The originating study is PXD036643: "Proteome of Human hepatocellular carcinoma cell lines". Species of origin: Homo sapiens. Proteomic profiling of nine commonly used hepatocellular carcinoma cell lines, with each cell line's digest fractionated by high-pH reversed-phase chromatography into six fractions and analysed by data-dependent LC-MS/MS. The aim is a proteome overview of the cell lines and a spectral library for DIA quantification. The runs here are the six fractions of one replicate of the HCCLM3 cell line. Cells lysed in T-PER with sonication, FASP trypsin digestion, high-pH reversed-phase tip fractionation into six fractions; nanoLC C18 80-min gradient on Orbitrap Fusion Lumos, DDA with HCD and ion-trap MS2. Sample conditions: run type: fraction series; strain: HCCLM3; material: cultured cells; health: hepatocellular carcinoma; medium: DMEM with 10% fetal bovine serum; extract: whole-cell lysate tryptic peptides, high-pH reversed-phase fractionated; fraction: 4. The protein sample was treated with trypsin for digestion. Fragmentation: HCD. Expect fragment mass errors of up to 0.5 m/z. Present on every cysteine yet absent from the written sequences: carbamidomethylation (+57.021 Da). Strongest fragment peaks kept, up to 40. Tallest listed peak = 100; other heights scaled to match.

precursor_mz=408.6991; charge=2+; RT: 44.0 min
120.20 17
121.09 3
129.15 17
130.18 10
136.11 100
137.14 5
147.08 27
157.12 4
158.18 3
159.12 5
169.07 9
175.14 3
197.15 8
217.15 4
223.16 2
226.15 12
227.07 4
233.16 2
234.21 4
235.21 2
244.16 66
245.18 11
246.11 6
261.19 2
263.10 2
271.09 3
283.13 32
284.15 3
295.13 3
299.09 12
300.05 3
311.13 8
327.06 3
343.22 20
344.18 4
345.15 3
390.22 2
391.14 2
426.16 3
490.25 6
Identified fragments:
- y1 +K, 147.08
- y1-H2O, 129.15
- b3-H2O, 327.06
- b2-H2O or y2-H2O, 226.15
- y2 or b2, 244.16
First choice: QDTMPPK
P(correct): 0.45
Could also be: something unlisted, 0.55
Measured neutral mass: 815.384 Da